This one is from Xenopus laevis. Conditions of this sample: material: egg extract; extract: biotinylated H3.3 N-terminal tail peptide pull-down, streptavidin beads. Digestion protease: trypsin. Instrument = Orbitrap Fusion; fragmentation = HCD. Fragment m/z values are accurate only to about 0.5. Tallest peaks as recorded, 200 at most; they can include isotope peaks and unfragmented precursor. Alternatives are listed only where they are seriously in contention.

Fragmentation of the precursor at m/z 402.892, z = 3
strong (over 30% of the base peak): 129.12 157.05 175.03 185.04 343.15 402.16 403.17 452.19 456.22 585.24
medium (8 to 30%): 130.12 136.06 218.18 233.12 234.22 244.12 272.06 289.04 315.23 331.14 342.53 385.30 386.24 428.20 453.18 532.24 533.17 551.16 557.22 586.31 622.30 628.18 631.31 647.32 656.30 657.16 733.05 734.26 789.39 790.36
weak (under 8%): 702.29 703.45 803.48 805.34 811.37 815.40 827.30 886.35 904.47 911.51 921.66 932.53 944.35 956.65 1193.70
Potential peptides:
  RSVIEAVYNR (confidence 99%)
Modifications: none; Molecular formula: C52H87N17O16; Monoisotopic mass: 1205.6517 Da; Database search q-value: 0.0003
Assignments: 175.03 y1; 289.04 y2; 452.19 y3; 551.16 y4; 622.30 y5; 244.12 b2; 343.15 b3; 456.22 b4; 585.24 b5; 656.30 b6; 157.05 y1-18; 272.06 y2-17; 533.17 y4-18; 734.26 y6-17; 129.12 a1; 315.23 a3; 428.20 a4; 136.06 imm(Y); 453.18 y3+i; 586.31 b5+i; 657.16 b6+i